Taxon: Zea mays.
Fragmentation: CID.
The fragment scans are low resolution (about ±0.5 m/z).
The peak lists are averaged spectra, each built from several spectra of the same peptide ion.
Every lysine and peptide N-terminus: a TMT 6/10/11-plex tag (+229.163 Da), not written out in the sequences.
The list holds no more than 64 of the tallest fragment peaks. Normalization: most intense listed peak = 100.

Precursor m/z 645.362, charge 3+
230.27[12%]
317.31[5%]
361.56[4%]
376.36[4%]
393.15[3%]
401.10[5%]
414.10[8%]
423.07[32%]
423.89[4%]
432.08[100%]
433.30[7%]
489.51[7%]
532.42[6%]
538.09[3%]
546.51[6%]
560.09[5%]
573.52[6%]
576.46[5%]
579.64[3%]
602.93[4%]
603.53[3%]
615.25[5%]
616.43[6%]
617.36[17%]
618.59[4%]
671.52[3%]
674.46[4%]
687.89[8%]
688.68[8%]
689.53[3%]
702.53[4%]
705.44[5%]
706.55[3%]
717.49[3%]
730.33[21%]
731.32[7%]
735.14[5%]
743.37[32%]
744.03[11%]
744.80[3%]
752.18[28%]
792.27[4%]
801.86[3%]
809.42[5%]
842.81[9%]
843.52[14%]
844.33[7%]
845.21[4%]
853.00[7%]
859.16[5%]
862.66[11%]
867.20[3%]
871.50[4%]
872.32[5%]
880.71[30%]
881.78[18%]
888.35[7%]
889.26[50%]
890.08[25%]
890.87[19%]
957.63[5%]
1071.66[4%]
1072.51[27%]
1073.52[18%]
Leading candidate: SDQGLINDQTTKR, secure
Modified residues: only the fixed ones | Formula: C75[13C]8H142N22[15N]2O28 | Theoretical neutral mass: 1933.0634 Da | Explained intensity: 51% | Residues the ladder does not order: Q9-K12
Peak labels: y5 (862.66) | y6²⁺ (489.51) | y7²⁺ (546.51) | y8²⁺ (602.93) | y10²⁺ (687.89) | y11²⁺ (752.18) | y12²⁺ (809.42) | b2 (432.08) | b4 (617.36) | b5 (730.33) | b6 (843.52) | b7 (957.63) | b8 (1072.51) | b12²⁺ (880.71) | y3-NH3 (616.43) | y4-NH3 (717.49) | y11-H2O²⁺ or y11-NH3²⁺ (743.37) | b5+i (731.32) | b6+i (844.33) | b8+i (1073.52)